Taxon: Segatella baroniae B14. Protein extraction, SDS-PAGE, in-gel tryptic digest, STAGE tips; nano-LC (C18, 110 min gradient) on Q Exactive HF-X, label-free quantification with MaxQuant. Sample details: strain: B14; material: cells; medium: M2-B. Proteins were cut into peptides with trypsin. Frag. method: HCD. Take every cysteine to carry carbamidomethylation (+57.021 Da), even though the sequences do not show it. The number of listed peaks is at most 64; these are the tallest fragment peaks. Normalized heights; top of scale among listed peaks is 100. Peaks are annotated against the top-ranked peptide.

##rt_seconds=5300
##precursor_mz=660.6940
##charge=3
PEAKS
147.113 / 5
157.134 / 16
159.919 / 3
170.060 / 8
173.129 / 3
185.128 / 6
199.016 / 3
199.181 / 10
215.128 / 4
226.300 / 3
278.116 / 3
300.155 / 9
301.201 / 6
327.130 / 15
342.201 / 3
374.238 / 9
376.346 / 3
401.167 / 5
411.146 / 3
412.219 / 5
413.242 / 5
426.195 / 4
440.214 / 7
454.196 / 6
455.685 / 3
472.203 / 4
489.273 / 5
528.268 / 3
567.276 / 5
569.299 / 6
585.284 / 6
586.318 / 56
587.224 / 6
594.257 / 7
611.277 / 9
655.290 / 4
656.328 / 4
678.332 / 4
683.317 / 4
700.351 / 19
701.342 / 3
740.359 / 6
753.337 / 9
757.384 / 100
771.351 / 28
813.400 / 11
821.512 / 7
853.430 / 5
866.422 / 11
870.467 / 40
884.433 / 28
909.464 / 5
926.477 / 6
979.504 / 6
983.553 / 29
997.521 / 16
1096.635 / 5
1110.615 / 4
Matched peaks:
ion	m/z
y7	757.384
y5	586.318
y8	870.467
y9	983.553
b9	884.433
b8	771.351
a2	157.134
b10	997.521
int NPD	327.130
b9-H2O	866.422
int DLA	300.155
y3	374.238
b8-H2O	753.337
int PDNL	440.214
b10-H2O	979.504
y7-NH3	740.359
b5-H2O	454.196
b6	585.284
y5-NH3	569.299
b2	185.128
int LADL	413.242
y1	147.113
int LGDD	401.167
b6-H2O	567.276
y10	1096.635
y8-NH3	853.430
b5	472.203
b7	656.328
b11	1110.615
int DLI	342.201
Rank 1: ALGDDLADLILIGNPDNLK
Estimated confidence: 0.99
Calculated mass: 1979.0575 Da; Explained intensity: 74%; Organism: Segatella baroniae; Neutral mass: 1979.060 Da